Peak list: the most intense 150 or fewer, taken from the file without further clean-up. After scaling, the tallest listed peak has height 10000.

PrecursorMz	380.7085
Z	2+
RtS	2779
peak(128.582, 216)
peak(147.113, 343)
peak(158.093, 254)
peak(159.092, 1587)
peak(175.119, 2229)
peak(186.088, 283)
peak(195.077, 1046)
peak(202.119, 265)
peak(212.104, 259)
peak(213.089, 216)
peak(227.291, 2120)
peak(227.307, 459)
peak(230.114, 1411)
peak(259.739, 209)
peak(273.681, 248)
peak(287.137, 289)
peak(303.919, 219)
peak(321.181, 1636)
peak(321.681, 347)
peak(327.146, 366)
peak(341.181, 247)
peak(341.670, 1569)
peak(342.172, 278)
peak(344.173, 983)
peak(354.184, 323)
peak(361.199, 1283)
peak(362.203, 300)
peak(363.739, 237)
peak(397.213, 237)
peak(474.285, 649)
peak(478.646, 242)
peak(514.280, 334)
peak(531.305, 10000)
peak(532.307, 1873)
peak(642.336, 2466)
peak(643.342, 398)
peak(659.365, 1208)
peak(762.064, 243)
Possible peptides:
  ATGGLWR 90%
Elemental formula: C34H53N11O9
Theoretical neutral mass: 759.4028 Da
Share of listed intensity explained: 59%
Backbone bonds with an ion: 4 of 6
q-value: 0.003
Precursor neutral mass: 759.402 Da
Peptide ends: one end was not made by the enzyme
Order taken from the database: A1-G3
Labelled peaks:
  158.093 y1-NH3
  159.092 Imm-W
  175.119 y1
  202.119 a3
  212.104 b3-H2O
  230.114 b3
  287.137 b4
  344.173 y2-NH3
  361.199 y2
  362.203 y2 iso1
  474.285 y3
  514.280 y4-NH3
  531.305 y4
  532.307 y4 iso1

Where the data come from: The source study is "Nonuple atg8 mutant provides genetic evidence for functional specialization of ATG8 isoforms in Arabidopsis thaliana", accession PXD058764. organism=Arabidopsis thaliana. The sample: strain: Col-0; material: seedlings, 7-day-old; extract: streptavidin pull-down of biotinylated proteins, on-bead trypsin digest. The proteins were cleaved with trypsin. The instrument was Orbitrap Exploris 480, and the fragmentation method was HCD.